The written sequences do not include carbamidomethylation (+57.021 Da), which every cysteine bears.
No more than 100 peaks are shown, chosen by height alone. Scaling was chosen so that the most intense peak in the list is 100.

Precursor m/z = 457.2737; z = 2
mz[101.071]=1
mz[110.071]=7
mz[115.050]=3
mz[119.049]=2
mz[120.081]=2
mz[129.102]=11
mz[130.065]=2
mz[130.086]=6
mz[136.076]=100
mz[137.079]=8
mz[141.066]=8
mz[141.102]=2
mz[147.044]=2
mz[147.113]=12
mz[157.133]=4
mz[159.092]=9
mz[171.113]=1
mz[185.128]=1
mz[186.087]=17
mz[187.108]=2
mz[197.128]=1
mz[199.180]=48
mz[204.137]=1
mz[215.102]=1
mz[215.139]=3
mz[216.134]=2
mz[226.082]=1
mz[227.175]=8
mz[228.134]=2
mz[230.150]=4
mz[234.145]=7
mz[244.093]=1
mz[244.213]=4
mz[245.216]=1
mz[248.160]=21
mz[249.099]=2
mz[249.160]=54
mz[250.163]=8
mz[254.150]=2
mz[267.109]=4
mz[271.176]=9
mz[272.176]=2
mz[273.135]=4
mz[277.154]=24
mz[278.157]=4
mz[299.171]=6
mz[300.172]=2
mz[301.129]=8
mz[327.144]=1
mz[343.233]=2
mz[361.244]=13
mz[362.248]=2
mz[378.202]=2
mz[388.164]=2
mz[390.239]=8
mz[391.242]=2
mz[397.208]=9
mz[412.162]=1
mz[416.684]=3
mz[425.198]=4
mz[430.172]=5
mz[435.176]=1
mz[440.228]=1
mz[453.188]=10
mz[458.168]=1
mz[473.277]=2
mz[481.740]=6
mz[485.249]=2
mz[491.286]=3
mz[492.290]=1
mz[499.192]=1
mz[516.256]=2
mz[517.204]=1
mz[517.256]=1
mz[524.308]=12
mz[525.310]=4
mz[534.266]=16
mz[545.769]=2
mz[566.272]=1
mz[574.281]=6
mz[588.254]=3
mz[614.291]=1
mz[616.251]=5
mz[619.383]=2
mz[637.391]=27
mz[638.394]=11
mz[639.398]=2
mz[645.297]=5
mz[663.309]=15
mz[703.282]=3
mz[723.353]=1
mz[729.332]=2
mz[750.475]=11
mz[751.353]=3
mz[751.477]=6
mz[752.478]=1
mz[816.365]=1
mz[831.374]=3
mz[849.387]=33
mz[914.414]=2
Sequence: YLLYLTK
Estimated confidence: 99%
Mods: none
Molecular formula: C46H72N8O11
Precursor error: +0.9 ppm
Intensity explained: 60%
Bond coverage: 6 of 6
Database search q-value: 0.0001
Protein match: UDP-glucose:glycoprotein glucosyltransferase, putative (EHI_015280, C4M0W6)
Protein's organism: Entamoeba histolytica
Order not shown by the fragments: none
Identified fragments: imm Y = 136.076, a2 = 249.160, internal LL-CO = 199.180, y5 = 637.391, b2 = 277.154, y2 = 248.160, y3 = 361.244, y4 = 524.308, y1 = 147.113, y6 = 750.475, y5 M+1 = 638.394, y1-H2O = 129.102, b3 = 390.239, internal LL = 227.175, imm Y M+1 = 137.079, a2 M+1 = 250.163, y1-NH3 = 130.086, y6 M+1 = 751.477, y4 M+1 = 525.310, y2-H2O = 230.150, b2 M+1 = 278.157, internal LT = 215.139, internal LYLT = 491.286, internal YLT = 378.202, y3 M+1 = 362.248, b3 M+1 = 391.242, y5 M+2 = 639.398, y5-H2O = 619.383, y3-H2O = 343.233, y6 M+2 = 752.478, internal LYLT M+1 = 492.290, internal LT-H2O = 197.128

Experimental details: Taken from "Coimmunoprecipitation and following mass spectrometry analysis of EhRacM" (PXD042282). The sample analysed here came from Entamoeba histolytica HM-1:IMSS. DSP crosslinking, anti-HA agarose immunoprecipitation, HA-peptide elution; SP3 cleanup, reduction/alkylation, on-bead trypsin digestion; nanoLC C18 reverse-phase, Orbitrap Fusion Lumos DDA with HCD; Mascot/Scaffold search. Sample conditions: strain: HM-1:IMSS; material: trophozoites; genotype: empty vector (pEhEx-HA mock); treatment: DSP crosslinking; medium: BIS medium; extract: anti-HA co-immunoprecipitation eluate. Proteins were cut into peptides with trypsin. The mass spectrometer used for acquisition was Orbitrap Fusion Lumos.